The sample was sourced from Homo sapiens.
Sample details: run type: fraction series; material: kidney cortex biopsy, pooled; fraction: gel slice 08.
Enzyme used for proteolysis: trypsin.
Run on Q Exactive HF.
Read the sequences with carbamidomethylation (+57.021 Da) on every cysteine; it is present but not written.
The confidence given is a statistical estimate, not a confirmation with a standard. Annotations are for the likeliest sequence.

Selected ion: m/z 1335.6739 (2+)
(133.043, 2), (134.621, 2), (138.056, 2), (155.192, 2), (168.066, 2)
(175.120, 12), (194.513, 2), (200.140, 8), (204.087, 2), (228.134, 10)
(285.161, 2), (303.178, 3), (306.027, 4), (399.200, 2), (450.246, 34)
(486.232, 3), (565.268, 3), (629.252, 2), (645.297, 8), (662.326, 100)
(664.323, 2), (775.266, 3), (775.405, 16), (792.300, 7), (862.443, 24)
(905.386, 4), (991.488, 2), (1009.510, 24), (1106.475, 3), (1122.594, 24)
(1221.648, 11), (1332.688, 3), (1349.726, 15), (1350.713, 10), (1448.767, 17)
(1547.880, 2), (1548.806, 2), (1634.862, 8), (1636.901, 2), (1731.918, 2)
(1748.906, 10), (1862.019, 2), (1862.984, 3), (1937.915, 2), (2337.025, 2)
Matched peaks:
mz,ion
175.12,y1
303.18,y2
450.25,y3
565.27,y4
662.33,y5
775.41,y6
862.44,y7
1009.51,y8
1122.59,y9
1221.65,y10
1349.73,y11
1448.77,y12
1547.88,y13
1634.86,y14
1748.91,y15
1862.02,y16
228.13,b2
399.20,b4
486.23,b5
645.30,y5-17
991.49,y8-18
1332.69,y11-17
1731.92,y15-17
792.30,b7-17
905.39,b8-17
1106.48,b10-17
200.14,a2
133.04,imm(C(cam))
Candidates, best first:
* NLGNSCYLNSVVQVLFSIPDFQR | firm, 99%
Calculated mass: 2669.3272 Da
Backbone bonds with an ion: 19 of 22
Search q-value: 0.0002
Protein: Ubiquitin carboxyl-terminal hydrolase 5 (USP5, P45974)
Residues: 330-352
Measured neutral mass: 2669.333 Da
Order not fixed by the main ion series: N1-L2, G3-N4, C6-Y7